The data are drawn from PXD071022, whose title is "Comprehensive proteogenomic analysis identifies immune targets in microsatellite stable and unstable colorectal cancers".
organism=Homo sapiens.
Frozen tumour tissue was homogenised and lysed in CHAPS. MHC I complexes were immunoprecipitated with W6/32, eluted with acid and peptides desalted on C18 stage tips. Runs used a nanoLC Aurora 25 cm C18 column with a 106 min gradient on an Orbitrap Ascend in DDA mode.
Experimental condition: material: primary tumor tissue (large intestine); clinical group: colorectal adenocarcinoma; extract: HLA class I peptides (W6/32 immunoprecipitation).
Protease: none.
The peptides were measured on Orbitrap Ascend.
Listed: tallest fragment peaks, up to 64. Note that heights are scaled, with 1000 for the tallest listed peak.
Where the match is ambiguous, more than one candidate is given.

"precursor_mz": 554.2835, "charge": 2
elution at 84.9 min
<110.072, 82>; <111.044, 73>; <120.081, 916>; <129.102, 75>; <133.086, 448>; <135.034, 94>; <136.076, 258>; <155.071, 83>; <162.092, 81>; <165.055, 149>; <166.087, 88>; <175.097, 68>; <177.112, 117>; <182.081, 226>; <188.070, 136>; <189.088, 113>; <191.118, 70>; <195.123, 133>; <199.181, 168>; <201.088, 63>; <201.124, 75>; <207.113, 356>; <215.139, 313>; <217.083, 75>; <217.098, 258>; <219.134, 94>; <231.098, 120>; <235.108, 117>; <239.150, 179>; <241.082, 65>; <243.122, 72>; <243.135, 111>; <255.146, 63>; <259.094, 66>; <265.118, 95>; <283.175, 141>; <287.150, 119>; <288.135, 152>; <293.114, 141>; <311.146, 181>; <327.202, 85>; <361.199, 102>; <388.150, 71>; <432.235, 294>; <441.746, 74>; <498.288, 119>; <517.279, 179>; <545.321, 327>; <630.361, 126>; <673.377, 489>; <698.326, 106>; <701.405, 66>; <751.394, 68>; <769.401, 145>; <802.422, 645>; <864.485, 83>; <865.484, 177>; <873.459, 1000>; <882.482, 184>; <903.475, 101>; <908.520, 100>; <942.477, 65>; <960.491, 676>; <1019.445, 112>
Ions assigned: 361.199 y2, 432.235 y3, 545.321 y4, 673.377 y5, 802.422 y6, 873.459 y7, 960.491 y8, 235.108 b2, 903.475 b8, 942.477 y8-H2O, 217.098 b2-H2O, 288.135 b3-H2O, 207.113 a2, 201.088 int AE, 120.081 imm F
Proposed peptide: FSAEQIARW
Assignment confidence: near certain, 99%
Alternative assignments: -
Calculated monoisotopic mass: 1106.5509 Da | Backbone bonds with an ion: 8 of 8 | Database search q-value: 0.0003 | Protein match: Dolichyl-diphosphooligosaccharide--protein glycosyltransferase subunit MAGT1 (MAGT1, Q9H0U3) | Location: 161-169 | Protein's organism: Homo sapiens | Measured neutral mass: 1106.552 Da | Order taken from the database: none